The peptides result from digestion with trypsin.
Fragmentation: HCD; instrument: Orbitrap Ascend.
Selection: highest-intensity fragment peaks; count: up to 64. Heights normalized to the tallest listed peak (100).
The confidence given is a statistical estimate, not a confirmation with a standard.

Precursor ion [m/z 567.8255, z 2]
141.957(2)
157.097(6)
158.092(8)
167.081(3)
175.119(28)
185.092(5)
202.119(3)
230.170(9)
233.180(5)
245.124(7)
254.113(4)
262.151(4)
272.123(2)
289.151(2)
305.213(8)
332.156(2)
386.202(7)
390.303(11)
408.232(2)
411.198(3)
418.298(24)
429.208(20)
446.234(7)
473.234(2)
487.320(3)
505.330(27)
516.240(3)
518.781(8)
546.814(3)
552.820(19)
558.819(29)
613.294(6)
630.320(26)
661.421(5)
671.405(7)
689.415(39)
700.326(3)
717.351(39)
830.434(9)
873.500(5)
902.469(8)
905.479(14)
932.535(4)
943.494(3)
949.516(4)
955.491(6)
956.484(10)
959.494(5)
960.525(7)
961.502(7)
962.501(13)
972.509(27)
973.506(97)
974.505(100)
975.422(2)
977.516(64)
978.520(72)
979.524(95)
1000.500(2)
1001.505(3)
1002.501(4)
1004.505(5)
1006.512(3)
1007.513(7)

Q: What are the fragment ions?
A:
y1 175.119
y2 262.151
y4 446.234
y6 630.320
y7 717.351
b1 418.298
b2 505.330
b4 689.415
b6 873.500
b7 960.525
y1-NH3 158.092
y2-NH3 245.124
y3-NH3 332.156
y4-NH3 429.208
y5-NH3 516.240
y6-NH3 613.294
y7-NH3 700.326
b2-H2O 487.320
b4-H2O 671.405
a1 390.303
a4 661.421
a7 932.535
p-H2O^2+ 558.819
int(SPS-H2O) 254.113
int(SPS) 272.123
tag ion 305.213

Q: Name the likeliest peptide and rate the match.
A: (+304.21)-LSPSPSSR (confidence 98%)

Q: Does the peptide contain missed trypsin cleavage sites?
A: The peptide contains none.

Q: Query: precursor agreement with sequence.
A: Using the theoretical m/z of 567.8255, one obtains an error of -0.1 ppm.

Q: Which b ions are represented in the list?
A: b1, b2, b4, b6 and b7.